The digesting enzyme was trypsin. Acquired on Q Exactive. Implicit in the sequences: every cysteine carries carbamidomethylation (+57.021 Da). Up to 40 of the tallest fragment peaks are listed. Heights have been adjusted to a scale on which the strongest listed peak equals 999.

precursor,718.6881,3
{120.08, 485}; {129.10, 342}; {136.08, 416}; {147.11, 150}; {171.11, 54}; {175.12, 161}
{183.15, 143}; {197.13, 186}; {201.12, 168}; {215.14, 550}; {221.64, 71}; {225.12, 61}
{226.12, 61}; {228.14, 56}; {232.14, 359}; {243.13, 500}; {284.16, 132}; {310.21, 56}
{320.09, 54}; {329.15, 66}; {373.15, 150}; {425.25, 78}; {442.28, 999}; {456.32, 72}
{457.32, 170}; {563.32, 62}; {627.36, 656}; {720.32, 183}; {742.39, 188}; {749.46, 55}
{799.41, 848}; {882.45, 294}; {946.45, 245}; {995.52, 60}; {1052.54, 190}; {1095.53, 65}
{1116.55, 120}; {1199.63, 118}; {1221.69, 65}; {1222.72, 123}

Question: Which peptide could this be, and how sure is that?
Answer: ELIGPAM[+15.9949]YFGLM[+15.9949]GDGQPIGR (99%)

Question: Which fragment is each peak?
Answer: 175.12 y_1, 232.14 y_2, 442.28 y_4, 221.64 y_4++, 627.36 y_6, 742.39 y_7, 799.41 y_8, 946.45 y_9, 1116.55 y_11, 243.13 b_2, 1095.53 b_10, 425.25 y_4-NH3, 882.45 y_9-CH4SO, 1199.63 y_12-CH4SO, 225.12 b_2-H2O, 563.32 b_6-H2O, 215.14 a_2, 171.11 internal IG, 226.12 internal QP, 320.09 internal M[+15.9949]GD, 373.15 internal GPAM[+15.9949], 120.08 imm. F, 136.08 imm. Y

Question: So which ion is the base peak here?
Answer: m/z 442.28 represents y_4, namely the last 4 residues (PIGR), charge 1+.

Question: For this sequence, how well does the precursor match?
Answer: The error is +6.5 ppm, given a calculated m/z of 718.6835.

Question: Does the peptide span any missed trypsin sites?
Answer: No.

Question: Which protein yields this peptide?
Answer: UDP-arabinopyranose mutase 3 (RGP3, O22666), residues 220 to 239; number of other genes with the same peptide: 3.